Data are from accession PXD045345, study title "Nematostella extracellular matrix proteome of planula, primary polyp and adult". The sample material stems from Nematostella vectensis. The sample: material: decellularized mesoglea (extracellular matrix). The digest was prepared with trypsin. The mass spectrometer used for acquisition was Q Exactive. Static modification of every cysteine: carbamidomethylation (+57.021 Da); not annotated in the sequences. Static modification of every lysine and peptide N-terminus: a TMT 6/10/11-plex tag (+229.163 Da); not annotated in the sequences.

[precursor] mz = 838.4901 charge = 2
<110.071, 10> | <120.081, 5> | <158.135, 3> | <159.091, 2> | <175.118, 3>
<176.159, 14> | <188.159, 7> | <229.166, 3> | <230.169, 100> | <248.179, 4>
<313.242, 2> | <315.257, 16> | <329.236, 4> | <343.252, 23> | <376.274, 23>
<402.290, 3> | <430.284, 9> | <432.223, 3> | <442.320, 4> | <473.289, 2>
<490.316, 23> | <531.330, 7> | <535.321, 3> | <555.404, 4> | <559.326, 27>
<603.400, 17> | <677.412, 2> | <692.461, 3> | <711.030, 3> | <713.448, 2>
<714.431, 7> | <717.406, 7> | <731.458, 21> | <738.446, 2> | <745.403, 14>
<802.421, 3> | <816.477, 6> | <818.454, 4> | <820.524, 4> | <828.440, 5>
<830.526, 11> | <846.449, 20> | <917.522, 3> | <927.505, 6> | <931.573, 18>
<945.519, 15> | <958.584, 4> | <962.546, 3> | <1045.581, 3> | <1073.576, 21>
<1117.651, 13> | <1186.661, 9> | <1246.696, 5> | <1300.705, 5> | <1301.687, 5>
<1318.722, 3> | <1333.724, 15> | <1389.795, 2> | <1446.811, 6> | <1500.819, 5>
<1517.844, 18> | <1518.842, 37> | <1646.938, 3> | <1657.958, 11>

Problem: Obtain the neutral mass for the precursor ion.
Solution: 1674.966 Da, i.e. (m/z − 1.00728) × 2.

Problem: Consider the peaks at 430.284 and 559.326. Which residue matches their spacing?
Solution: Measured gap 129.042 versus residue mass 129.043: a match to glutamate (E).

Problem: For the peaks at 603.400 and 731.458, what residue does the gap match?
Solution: They sit 128.058 apart, and that matches glutamine (Q) (residue mass 128.059).

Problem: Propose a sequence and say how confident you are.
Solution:
1) LSEWTVQLNK (0.99)

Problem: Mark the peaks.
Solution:
whole tag: 230.17
b3: 559.33
b1: 343.25
y1: 376.27
y2: 490.32
y4: 731.46
b7: 1073.58
b5: 846.45
y6: 931.57
y3: 603.40
a1: 315.26
y9: 1333.72
b6: 945.52
b4: 745.40
y7: 1117.65
y5: 830.53
b2: 430.28
b8: 1186.66
a4: 717.41
a3: 531.33
y4-NH3: 714.43
b6-H2O: 927.51
b5-H2O: 828.44
y8: 1246.70
b9: 1300.71
a5: 818.45
a2: 402.29
a7: 1045.58
a6: 917.52
immonium W: 159.09
y2-NH3: 473.29
y4-H2O: 713.45

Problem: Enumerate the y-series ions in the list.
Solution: y1, y2, y3, y4, y5, y6, y7, y8 and y9.

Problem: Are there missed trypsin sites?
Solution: Zero.

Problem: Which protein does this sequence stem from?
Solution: 2-hydroxyacyl-CoA lyase 1 (NEMVEDRAFT_v1g170004, A7SFE8), residues 343 to 352.